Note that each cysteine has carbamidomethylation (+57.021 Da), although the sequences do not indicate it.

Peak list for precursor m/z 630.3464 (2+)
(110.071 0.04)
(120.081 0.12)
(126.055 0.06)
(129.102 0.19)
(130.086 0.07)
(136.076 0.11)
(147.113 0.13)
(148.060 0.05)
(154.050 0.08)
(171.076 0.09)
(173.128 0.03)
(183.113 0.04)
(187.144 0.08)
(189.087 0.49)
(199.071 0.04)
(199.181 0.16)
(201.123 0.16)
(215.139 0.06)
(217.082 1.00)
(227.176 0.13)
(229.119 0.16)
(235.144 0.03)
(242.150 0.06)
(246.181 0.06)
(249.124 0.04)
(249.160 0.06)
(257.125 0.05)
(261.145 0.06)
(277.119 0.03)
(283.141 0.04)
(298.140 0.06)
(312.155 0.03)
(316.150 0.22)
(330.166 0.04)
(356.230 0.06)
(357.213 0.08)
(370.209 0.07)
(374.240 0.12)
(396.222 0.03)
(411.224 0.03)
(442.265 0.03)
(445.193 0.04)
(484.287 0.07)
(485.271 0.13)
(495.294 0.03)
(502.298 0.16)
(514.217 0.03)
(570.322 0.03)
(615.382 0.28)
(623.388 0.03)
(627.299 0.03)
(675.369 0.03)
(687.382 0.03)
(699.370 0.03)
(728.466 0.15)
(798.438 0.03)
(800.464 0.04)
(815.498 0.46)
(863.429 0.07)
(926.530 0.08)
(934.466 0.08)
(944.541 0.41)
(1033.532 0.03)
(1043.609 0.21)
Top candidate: SEVESLLQQVK
Confidence: 99%
Calculated monoisotopic mass: 1258.6769 Da
Explained intensity: 79%
Bond coverage: 9 of 10
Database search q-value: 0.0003
Stretches of unproven order: S1-E2
Peak annotations: y(1)-H2O 129.10, y(1)-NH3 130.09, y(1) 147.11, internal-SL-CO 173.13, internal-SL-H2O 183.11, a(2) 189.09, b(2)-H2O 199.07, internal-LL-CO 199.18, internal-SL 201.12, b(2) 217.08, internal-LL 227.18, internal-EV 229.12, internal-LQ 242.15, y(2) 246.18, internal-QQ 257.13, b(3)-H2O 298.14, internal-ESL-H2O 312.16, b(3) 316.15, internal-ESL 330.17, y(3)-H2O 356.23, y(3)-NH3 357.21, internal-LQQ 370.21, y(3) 374.24, internal-SLLQ 442.27, b(4) 445.19, y(4)-H2O 484.29, y(4)-NH3 485.27, y(4) 502.30, b(5)-H2O 514.22, y(5) 615.38, b(6)-H2O 627.30, y(6) 728.47, y(7) 815.50, y(8)-H2O 926.53, y(8) 944.54, y(9) 1043.61

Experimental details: The proteins had been digested by trypsin. These are HCD spectra acquired on Orbitrap Exploris 480.